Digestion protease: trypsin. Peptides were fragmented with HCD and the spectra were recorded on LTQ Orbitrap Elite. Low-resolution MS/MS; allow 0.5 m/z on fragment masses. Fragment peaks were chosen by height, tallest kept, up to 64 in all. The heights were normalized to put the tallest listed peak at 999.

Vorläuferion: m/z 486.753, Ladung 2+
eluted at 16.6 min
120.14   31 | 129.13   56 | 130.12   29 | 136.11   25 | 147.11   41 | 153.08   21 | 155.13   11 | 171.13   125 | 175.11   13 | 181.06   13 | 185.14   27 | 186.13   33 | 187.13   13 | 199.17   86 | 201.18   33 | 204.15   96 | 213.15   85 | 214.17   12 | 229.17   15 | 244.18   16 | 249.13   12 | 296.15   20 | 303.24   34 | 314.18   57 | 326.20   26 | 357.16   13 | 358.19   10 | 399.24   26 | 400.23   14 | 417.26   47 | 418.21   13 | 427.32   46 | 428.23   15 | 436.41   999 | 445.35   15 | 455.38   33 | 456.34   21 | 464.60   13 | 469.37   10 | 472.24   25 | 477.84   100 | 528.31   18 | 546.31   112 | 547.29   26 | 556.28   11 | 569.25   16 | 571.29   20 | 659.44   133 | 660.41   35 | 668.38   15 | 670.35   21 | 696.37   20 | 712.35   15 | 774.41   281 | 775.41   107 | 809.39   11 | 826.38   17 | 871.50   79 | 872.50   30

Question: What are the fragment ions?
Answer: 129.13 y_1-H2O, 147.11 y_1, 171.13 a_2, 186.13 y_2-H2O, 199.17 b_2, 204.15 y_2, 303.24 y_3, 314.18 b_3, 417.26 y_4, 418.21 y_4 M+1, 427.32 b_4, 428.23 b_4 M+1, 436.41 y_8++, 477.84 parent-H2O++, 546.31 y_5, 547.29 y_5 M+1, 659.44 y_6, 660.41 y_6 M+1, 670.35 b_6, 774.41 y_7, 775.41 y_7 M+1, 871.50 y_8, 872.50 y_8 M+1

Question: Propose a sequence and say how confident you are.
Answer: TPDIENVGK
ID confidence: high
Lower-ranked matches: none in contention